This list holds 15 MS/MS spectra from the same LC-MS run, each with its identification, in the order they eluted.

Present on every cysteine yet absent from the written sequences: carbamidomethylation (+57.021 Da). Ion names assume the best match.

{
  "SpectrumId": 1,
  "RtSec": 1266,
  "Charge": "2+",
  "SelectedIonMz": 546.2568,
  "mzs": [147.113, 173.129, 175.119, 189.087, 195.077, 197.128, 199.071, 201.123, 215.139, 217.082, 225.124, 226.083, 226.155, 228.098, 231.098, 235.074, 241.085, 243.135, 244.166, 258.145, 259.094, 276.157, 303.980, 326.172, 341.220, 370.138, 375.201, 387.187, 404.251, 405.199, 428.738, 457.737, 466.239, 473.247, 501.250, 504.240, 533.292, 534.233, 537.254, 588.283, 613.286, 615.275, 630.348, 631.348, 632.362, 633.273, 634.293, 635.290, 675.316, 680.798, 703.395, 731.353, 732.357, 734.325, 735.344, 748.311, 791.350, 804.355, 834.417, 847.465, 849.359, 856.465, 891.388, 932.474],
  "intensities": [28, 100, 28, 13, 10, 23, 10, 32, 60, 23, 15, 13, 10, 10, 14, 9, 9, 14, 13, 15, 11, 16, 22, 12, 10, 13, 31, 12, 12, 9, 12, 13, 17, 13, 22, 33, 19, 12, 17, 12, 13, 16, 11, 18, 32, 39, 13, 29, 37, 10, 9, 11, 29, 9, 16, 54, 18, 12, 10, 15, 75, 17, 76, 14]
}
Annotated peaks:
  147.113 y1 +K
  244.166 y2 +P
  501.250 y4 +PC
  588.283 y5 +S
  675.316 y6 +S
  804.355 y7 +E
  891.388 y8 +S
  201.123 b2 +SL
  226.155 y2-H2O
  173.129 a2
  537.254 precursor-H2O++
Proposed sequence: SLSESSPCPK (secure)
Mods: only the fixed ones | Protein's organism: Bos taurus | Order taken from the database: S1-L2, P7-C8

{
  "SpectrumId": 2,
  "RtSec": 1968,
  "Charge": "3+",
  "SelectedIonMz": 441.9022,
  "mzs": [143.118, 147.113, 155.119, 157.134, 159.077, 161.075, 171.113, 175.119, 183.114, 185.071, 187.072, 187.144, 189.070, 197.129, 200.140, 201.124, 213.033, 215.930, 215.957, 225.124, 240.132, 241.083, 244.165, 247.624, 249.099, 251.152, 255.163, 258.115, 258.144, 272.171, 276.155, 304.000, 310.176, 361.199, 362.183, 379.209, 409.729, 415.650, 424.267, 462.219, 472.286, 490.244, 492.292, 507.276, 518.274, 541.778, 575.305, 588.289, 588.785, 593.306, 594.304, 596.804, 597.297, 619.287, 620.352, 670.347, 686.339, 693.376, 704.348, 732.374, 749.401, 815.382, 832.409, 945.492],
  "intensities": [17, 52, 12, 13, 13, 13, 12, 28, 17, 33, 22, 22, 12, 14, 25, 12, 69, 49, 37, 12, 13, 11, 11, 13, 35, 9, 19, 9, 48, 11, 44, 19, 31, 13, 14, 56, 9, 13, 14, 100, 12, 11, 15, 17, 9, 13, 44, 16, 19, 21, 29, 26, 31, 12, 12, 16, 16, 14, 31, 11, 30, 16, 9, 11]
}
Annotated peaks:
  147.113 y1 +K
  276.155 y2 +E
  462.219 y4 +GE
  575.305 y5 +L
  704.348 y6 +E
  832.409 y7 +Q
  945.492 y8 +I
  541.778 y9++ +H
  379.209 b3 +LQH
  492.292 b4 +I
  620.352 b5 +Q
  749.401 b6 +E
  258.144 y2-H2O
  686.339 y6-H2O
  815.382 y7-NH3
  596.804 y10-H2O++
  597.297 y10-NH3++
  225.124 b2-NH3
  361.199 b3-H2O
  362.183 b3-NH3
  732.374 b6-NH3
  143.118 int LG-CO
  159.077 int GE-CO
  171.113 int LG
  187.072 int GE
  251.152 int HI
Proposed sequence: LQHIQELGEEK (secure)
Mods: none | Protein's organism: Bos taurus | Order taken from the database: L1-Q2, G8-E9

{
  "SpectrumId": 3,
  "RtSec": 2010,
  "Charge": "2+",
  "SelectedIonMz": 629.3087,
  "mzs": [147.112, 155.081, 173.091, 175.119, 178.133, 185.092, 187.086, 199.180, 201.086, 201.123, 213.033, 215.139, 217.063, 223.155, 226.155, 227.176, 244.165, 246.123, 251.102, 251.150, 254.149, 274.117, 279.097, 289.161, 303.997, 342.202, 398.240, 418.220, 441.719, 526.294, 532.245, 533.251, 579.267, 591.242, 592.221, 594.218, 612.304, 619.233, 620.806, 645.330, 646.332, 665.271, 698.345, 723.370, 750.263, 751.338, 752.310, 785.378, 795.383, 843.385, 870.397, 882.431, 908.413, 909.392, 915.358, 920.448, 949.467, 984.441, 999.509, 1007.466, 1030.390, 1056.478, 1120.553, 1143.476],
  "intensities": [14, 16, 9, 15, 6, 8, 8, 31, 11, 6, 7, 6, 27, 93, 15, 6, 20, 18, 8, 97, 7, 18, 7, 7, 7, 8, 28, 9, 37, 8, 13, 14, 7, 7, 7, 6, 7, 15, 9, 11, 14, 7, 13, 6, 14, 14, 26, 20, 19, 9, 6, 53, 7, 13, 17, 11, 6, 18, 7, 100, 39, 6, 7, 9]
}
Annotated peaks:
  147.112 y1 +K
  795.383 y6
  1007.466 y8 +PD
  1120.553 y9 +L
  251.150 b2 +HL
  223.155 a2
  619.233 int PDNEY
Proposed sequence: HLPDNEYIEK (probable)
Mods: none | Protein's organism: Bos taurus | Order taken from the database: P3-D4, N5-E9

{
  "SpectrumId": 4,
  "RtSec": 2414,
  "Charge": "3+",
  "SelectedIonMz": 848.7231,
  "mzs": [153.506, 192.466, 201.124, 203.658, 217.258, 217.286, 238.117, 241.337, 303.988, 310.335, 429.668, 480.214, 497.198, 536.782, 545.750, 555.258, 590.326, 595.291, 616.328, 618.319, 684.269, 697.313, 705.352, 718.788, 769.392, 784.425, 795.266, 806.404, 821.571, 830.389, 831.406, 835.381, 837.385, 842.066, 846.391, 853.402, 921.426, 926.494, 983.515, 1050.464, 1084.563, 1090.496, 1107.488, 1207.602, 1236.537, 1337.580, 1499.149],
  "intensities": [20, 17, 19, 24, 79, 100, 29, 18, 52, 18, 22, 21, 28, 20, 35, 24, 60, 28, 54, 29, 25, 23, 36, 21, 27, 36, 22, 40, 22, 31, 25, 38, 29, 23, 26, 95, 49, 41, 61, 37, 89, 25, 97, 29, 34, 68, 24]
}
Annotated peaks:
  590.326 y6
  705.352 y7 +D
  806.404 y8 +T
  921.426 y9 +D
  1050.464 y10 +E
  1107.488 y11 +G
  1236.537 y12 +E
  1337.580 y13 +T
  846.391 y17++
  853.402 b7
  1207.602 b11
  837.385 y17-H2O++
  835.381 b7-H2O
  595.291 b11-H2O++
  201.124 int TV
Proposed sequence: LQQHQSMPGTVTEGEDTDGGTLSR (probable)
Mods: none | Protein's organism: Bos taurus | Order taken from the database: L1-M7, P8-V11, G19-R24

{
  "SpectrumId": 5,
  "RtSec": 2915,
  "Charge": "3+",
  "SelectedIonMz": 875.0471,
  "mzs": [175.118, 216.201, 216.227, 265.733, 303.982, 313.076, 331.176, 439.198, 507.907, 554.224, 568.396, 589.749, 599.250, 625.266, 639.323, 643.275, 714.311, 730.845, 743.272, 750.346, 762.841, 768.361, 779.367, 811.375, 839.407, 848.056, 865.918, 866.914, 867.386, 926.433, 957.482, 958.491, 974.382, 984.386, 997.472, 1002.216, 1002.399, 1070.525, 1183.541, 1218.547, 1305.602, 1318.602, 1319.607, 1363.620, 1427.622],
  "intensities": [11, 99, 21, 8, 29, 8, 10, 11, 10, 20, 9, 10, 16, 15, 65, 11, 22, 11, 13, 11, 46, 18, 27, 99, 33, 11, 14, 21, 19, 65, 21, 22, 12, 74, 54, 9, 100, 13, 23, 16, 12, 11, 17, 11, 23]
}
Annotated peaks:
  175.118 y1 +R
  639.323 y5
  768.361 y6 +E
  839.407 y7 +A
  926.433 y8 +S
  997.472 y9 +A
  1183.541 y11 +DA
  1427.622 y13 +PM[Oxidation]
  714.311 y13++
  762.841 y14++ +P
  811.375 y15++ +P
  743.272 b7
  1002.399 b10 +TAS
  750.346 y6-H2O
  1363.620 y13-CH4SO
  730.845 y14-CH4SO++
  779.367 y15-CH4SO++
  984.386 b10-H2O
  589.749 b12-H2O++
  439.198 int PPPM[Oxidation]
  554.224 int PPPM[Oxidation]D
  599.250 int PPM[Oxidation]DAA
  625.266 int PPPM[Oxidation]DA
Proposed sequence: DSTAACHTASPPPM[Oxidation]DAASAEPYGFR (probable)
Mods: oxidation on M14 | Protein's organism: Bos taurus | Order taken from the database: D1-H7, T8-S10, P13-M14, D15-A16, P21-F24

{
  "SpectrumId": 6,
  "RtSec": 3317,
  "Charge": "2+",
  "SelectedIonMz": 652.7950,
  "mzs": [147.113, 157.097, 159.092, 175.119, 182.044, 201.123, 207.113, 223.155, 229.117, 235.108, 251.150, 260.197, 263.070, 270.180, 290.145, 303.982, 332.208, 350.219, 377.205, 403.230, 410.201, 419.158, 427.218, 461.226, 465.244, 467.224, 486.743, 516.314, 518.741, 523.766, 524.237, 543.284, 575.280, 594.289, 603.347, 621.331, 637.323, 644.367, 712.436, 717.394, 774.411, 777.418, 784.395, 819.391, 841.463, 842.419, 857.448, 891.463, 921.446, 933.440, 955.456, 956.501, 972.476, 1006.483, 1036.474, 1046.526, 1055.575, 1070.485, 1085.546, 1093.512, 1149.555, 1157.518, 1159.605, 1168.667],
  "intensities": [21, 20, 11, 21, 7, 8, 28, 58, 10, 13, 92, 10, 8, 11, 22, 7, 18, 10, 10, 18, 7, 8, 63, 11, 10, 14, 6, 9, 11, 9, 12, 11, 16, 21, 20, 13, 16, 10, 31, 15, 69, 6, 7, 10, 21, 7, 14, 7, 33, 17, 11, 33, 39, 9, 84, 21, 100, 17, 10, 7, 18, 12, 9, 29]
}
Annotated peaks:
  147.113 y1 +K
  377.205 y3 +TE
  524.237 y4 +M[Oxidation]
  637.323 y5 +L
  784.395 y6 +F
  955.456 y8 +NG
  1070.485 y9 +D
  1157.518 y10 +S
  235.108 b2 +FS
  777.418 y7-CH4SO
  891.463 y8-CH4SO
  1006.483 y9-CH4SO
  1093.512 y10-CH4SO
  207.113 a2
Proposed sequence: FSDNGFLM[Oxidation]TEK (probable)
Mods: oxidation on M8 | Order taken from the database: N4-G5, T9-E10
Another precursor seems to contribute: HLVDEPQNLIK, 2+, precursor 653.36. Ions: b2 251.150, y2 260.197, b3 350.219, b4 465.244, b5 594.289, y6 712.436, b8 933.440, y8 956.501, b9 1046.526, y9 1055.575, b10 1159.605, y10 1168.667

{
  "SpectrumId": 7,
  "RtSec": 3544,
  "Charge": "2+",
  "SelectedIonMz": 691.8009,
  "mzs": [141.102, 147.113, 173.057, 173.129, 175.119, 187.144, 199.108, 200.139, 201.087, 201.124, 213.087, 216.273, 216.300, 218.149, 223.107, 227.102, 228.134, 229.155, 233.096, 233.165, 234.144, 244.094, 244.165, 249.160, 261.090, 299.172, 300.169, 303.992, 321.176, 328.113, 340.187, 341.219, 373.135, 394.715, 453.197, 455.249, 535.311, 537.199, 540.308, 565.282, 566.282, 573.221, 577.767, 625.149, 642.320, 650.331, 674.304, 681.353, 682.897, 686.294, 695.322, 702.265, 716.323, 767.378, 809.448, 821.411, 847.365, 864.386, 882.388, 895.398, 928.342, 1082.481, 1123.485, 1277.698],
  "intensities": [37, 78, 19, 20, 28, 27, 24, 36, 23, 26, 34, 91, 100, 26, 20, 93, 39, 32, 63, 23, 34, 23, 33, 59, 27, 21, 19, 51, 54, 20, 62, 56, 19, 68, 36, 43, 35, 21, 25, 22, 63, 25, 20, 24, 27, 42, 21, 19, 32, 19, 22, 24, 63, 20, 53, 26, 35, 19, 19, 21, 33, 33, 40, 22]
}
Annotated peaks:
  229.155 y2 +LP
  455.249 y4 +PE
  681.353 y6 +PE
  173.057 b2 +GD
  373.135 b4 +EA
  573.221 b6 +EA
  702.265 b7 +E
  928.342 b9 +PE
  340.187 y3-H2O
  566.282 y5-H2O
Proposed sequence: GDEAEAEPEPELP (probable)
Mods: none | Protein's organism: Bos taurus | Order taken from the database: G1-D2, E3-A4, E5-A6, P8-E9, P10-E11, L12-P13

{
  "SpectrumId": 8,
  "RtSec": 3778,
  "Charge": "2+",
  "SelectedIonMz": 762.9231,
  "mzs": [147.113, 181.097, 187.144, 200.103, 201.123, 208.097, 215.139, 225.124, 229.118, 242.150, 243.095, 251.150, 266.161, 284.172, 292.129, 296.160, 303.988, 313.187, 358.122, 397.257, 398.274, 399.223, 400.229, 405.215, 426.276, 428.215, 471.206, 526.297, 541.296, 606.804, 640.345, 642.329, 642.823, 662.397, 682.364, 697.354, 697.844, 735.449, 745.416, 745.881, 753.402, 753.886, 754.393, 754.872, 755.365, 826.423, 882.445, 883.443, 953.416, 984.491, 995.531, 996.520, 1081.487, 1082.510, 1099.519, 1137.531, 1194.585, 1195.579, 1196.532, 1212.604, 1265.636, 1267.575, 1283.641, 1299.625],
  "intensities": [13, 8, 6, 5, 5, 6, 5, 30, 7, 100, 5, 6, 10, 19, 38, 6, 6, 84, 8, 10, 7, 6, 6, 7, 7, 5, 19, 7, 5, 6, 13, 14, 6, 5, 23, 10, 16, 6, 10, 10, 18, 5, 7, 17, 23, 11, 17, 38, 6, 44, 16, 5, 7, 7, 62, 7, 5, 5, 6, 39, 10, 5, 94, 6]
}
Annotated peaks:
  400.229 y4
  682.364 y7 +PAN
  753.402 y8 +A
  882.445 y9 +E
  995.531 y10 +L
  215.139 b2 +IT
  399.223 b4-H2O
  187.144 a2
Proposed sequence: ITTTLLEAPANPAGR (probable)
Mods: none | Protein's organism: Bos taurus | Order taken from the database: I1-T2, T3-L5, P9-N11, P12-R15

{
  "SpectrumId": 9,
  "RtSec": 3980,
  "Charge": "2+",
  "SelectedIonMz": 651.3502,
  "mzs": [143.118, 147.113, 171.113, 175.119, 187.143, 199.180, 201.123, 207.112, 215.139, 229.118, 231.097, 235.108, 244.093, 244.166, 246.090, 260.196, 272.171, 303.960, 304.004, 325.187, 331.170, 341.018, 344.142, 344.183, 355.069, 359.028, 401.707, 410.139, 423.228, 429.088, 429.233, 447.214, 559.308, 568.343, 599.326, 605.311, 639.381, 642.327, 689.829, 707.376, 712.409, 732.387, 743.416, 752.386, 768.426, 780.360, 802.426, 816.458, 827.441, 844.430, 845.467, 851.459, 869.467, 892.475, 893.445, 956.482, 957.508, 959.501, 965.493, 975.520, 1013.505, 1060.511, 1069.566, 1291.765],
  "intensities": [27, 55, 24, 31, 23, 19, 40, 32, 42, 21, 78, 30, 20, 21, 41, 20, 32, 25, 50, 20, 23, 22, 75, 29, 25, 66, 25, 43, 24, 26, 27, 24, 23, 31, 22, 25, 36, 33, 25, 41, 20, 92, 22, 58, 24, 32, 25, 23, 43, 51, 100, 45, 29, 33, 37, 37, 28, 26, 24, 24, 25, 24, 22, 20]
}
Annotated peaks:
  147.113 y1 +K
  732.387 y7
  845.467 y8 +L
  229.118 b2 +ID
  344.142 b3 +D
  201.123 a2
Proposed sequence: IDDILGATDLQK (probable)
Mods: none | Protein's organism: Bos taurus | Order taken from the database: I1-D2, G6-Q11
Another precursor seems to contribute: FSIEDLQAQPR, 2+, precursor 652.34. Ions: y1 175.119, b2 235.108, y2 272.171, y5 599.326, y6 712.409, y7 827.441, y8 956.482, y9 1069.566

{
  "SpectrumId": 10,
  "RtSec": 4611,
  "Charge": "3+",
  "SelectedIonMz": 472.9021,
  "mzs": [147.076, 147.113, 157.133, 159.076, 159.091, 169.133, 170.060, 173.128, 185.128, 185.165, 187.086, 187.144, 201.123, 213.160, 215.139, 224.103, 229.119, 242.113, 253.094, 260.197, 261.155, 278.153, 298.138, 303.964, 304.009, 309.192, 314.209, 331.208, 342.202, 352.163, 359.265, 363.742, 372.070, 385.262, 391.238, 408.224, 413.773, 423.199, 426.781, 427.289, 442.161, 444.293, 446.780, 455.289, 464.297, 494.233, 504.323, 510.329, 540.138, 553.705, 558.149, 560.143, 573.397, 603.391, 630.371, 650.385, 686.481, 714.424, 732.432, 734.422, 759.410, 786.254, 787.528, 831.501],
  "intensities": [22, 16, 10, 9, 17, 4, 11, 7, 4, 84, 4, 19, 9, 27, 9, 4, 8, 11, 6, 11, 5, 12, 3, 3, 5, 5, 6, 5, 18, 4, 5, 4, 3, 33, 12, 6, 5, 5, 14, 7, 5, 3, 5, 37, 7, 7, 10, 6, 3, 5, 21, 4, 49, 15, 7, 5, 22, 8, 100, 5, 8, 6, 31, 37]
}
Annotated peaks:
  147.113 y1 +K
  261.155 y2 +N
  408.224 y3 +F
  253.094 b2 +DH
  352.163 b3 +V
  423.199 b4 +A
  494.233 b5 +A
  159.091 immonium W
Proposed sequence: DHVAAWDTIFNK (probable)
Mods: none | Protein's organism: Bos taurus | Order taken from the database: D1-H2, W6-I9
Another precursor seems to contribute: IVEVLLMK, 2+, precursor 472.80. Ions: b2 213.160, y2 278.153, b3 342.202, y3 391.238, y4 504.323, y5 603.391, y6 732.432, y7 831.501

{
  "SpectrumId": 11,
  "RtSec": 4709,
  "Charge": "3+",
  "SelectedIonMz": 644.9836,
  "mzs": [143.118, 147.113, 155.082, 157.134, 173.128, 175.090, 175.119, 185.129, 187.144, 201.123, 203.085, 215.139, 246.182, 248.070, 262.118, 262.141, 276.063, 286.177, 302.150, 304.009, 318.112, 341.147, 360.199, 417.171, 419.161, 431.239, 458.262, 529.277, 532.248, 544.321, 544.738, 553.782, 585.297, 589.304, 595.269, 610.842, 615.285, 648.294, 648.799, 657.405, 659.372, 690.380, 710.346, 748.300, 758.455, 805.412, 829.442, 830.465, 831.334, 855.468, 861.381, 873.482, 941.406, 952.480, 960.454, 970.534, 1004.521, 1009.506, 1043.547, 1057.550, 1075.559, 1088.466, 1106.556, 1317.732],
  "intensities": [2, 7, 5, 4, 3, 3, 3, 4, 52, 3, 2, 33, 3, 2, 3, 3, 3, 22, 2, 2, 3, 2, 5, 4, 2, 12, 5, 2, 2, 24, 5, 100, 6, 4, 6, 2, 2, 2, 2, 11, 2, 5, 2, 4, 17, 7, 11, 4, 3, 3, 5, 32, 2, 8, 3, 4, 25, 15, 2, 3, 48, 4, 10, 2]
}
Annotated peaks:
  147.113 y1 +K
  970.534 y8
  610.842 y10++ +HI
  1317.732 y11 +P
  659.372 y11++
  829.442 y14++ +PEN
  276.063 b2 +DC
  248.070 a2
Proposed sequence: DCPENPHIWLQLEGPK (probable)
Mods: only the fixed ones | Protein's organism: Bos taurus | Order taken from the database: D1-C2, P3-N5, H7-I8, W9-P15
Another precursor seems to contribute: LAPGFDAEMIVK, 2+, precursor 645.84. Ions: b2 185.129, y2 246.182, y7 805.412, y8 952.480, y9 1009.506, y10 1106.556

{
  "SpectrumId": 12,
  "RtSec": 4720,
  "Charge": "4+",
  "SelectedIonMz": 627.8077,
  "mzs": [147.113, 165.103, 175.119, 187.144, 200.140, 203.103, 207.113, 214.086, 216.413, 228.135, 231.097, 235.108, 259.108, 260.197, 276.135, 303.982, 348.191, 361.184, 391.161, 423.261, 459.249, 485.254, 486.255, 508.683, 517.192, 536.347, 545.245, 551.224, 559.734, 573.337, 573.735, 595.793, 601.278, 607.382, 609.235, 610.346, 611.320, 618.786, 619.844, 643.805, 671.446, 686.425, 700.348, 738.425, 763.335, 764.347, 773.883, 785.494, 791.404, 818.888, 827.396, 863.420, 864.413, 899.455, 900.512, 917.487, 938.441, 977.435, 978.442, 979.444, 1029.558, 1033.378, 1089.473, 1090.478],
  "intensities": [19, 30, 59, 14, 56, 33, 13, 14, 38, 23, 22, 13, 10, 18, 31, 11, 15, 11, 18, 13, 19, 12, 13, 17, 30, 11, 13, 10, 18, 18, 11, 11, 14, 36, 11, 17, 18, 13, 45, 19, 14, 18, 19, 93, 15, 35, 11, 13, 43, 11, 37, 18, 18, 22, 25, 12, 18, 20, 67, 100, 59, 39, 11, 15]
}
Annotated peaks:
  175.119 y1 +R
  899.455 y7
  643.805 y10++ +SYH
  700.348 y11++ +L
  773.883 y12++ +F
  235.108 b2 +YA
  348.191 b3 +L
  207.113 a2
Proposed sequence: YALLSNDNAFLSYHPHQFSQR (probable)
Mods: none | Protein's organism: Bos taurus | Order taken from the database: Y1-A2, L4-A9, S12-H14, P15-Q20
Another precursor seems to contribute: TECNHYNNIMALYLK, 3+, precursor 628.63. Ions: y1 147.113, b2 231.097, y2 260.197, y3 423.261, y4 536.347, y5 607.382, y6 738.425, b8 1033.378

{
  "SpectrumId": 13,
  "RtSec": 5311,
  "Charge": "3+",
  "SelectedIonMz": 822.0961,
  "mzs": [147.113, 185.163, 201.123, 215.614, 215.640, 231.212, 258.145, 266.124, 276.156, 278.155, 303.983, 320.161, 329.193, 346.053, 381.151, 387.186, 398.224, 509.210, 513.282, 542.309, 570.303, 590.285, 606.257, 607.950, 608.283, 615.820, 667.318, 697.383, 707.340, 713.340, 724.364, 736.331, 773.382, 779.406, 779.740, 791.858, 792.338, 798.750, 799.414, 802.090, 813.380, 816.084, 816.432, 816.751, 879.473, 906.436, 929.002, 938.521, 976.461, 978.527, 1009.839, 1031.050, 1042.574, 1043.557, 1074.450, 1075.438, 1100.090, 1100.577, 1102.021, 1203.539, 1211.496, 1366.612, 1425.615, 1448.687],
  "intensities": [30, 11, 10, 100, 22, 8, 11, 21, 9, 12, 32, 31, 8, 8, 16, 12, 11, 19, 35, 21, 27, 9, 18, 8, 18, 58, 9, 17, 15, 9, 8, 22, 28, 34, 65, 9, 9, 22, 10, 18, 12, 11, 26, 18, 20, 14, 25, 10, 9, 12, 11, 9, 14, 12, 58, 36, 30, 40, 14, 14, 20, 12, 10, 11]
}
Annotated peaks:
  147.113 y1 +K
  276.156 y2 +E
  615.820 y10++
  773.382 y13++ +LSD
  879.473 y15++ +VL
  929.002 y16++ +V
  978.527 y17++ +V
  1042.574 y18++ +Q
  1100.090 y19++ +D
  779.406 y20+++ +H
  266.124 b3 +AGH
  381.151 b4 +D
  509.210 b5 +Q
  608.283 b6 +V
  707.340 b7 +V
  258.145 y2-H2O
  387.186 y3-H2O
  816.084 precursor-H2O+++
  816.432 precursor-NH3+++
  779.740 y20+++ isotope
Proposed sequence: AGHDQVVVLLSDIRDVNVEEEK (probable)
Mods: none | Protein's organism: Bos taurus | Order taken from the database: A1-G2, V8-L9, L10-D12, I13-E20

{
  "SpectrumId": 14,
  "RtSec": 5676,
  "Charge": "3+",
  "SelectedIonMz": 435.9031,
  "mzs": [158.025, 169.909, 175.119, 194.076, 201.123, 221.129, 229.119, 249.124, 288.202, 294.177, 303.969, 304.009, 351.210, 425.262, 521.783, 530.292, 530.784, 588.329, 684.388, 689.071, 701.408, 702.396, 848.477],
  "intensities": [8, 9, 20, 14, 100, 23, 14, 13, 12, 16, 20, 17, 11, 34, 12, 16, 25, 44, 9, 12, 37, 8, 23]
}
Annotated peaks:
  175.119 y1 +R
  288.202 y2 +L
  425.262 y3 +H
  588.329 y4 +Y
  701.408 y5 +L
  351.210 y5++
  848.477 y6 +F
  229.119 b2 +DL
  684.388 y5-NH3
  530.292 y8-H2O++
  530.784 y8-NH3++
  201.123 a2
  221.129 int TF-CO
  249.124 int TF
Proposed sequence: DLQTFLYHLR (secure)
Mods: none | Protein's organism: Bos taurus | Order taken from the database: D1-L2, Q3-T4

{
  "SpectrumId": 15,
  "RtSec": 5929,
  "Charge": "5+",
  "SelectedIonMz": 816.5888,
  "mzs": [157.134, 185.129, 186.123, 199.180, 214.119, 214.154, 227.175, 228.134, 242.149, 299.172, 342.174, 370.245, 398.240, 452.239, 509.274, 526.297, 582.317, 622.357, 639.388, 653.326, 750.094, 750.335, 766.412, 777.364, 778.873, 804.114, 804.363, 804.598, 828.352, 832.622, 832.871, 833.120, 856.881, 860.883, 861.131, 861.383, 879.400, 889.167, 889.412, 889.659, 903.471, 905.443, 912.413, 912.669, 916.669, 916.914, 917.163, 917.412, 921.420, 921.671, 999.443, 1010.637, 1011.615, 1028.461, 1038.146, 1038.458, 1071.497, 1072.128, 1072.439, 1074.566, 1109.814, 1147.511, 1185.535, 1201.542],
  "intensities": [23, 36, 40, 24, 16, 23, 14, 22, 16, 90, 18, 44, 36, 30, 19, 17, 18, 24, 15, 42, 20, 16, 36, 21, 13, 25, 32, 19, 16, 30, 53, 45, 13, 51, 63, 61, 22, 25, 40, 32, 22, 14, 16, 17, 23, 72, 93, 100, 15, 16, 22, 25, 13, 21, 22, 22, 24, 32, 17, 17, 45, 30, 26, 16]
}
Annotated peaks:
  653.326 y7
  766.412 y8 +L
  903.471 y9 +H
  452.239 y9++
  582.317 y11++ +FL
  778.873 y14++ +MFD
  1028.461 y18++
  879.400 y24+++
  912.413 y25+++ +V
  999.443 y28+++ +GGF
  1071.497 y30+++ +TD
  1109.814 y31+++ +D
  1147.511 y32+++ +L
  185.129 b2 +LA
  299.172 b3 +N
  398.240 b4 +V
  526.297 b5 +Q
  639.388 b6 +L
  509.274 b5-NH3
  622.357 b6-NH3
  157.134 a2
  370.245 a4
  242.149 int GAI
Proposed sequence: LANVQLLDTDGGFVHSDGAISCHDMFDFLHLTGGGYAK (probable)
Mods: only the fixed ones | Protein's organism: Bos taurus | Order taken from the database: L1-A2, T9-D10, G11-F13, H15-I20, S21-D24, M25-D27, F28-L29, T32-K38

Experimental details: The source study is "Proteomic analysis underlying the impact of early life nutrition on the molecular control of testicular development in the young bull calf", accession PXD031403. The origin of the sample is Bos taurus. Testis tissue homogenized, digested with PreOmics iST kit; label-free DDA on Q Exactive HF-X with M-Class UPLC, C18 column, 85 min gradient. The proteins underwent trypsin digestion. Frag. method: HCD.